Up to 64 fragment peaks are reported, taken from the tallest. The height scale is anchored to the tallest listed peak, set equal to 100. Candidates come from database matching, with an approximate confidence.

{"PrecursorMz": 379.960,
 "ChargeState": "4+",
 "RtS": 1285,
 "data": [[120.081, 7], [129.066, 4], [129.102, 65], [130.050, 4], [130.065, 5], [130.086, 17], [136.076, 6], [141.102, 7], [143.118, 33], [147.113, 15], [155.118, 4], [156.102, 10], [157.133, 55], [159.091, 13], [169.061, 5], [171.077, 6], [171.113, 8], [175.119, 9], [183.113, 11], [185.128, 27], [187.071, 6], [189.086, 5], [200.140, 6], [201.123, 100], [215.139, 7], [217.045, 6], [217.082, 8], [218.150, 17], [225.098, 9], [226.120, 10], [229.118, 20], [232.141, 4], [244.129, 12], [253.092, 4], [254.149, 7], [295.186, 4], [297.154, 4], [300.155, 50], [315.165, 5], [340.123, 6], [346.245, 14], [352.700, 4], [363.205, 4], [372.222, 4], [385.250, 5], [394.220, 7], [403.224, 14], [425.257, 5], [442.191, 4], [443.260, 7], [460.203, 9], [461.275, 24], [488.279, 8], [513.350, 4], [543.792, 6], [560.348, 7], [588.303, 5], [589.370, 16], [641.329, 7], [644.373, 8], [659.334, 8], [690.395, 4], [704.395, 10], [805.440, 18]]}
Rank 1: ALDIEGITDKDKAK, confident
Modifications: none
Elemental formula: C65H113N17O24
Calculated mass: 1515.8144 Da
Intensity explained: 75%
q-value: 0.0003
Observed mass: 1515.811 Da
Order not shown by the fragments: A1-L2, I4-E5, G6-I7
Fragment ions: 129.102 -> y1-H2O | 130.086 -> y1-NH3 | 143.118 -> GI-CO internal | 147.113 -> y1 | 157.133 -> a2 | 169.061 -> EG-H2O internal | 171.113 -> GI internal | 185.128 -> b2 | 187.071 -> EG internal | 189.086 -> TD-CO internal | 200.140 -> y2-H2O | 201.123 -> y2-NH3 | 215.139 -> IT internal | 217.082 -> TD internal | 218.150 -> y2 | 229.118 -> LD internal | 244.129 -> DK internal | 295.186 -> y5^2 | 300.155 -> b3 | 315.165 -> DKA internal | 346.245 -> y3 | 352.700 -> y6^2 | 372.222 -> KDK internal | 394.220 -> y7-H2O^2 | 403.224 -> y7^2 | 443.260 -> y4-H2O | 460.203 -> TDKD internal | 461.275 -> y4 | 488.279 -> y9^2 | 543.792 -> y10-H2O^2 | 589.370 -> y5 | 704.395 -> y6 | 805.440 -> y7

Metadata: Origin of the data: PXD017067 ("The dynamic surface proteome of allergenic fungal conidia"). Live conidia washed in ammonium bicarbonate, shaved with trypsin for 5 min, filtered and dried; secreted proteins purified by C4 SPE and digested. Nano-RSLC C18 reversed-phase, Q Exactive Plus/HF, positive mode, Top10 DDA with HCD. Sample conditions: organism: Alternaria alternata; material: resting conidia. For digestion, trypsin was used.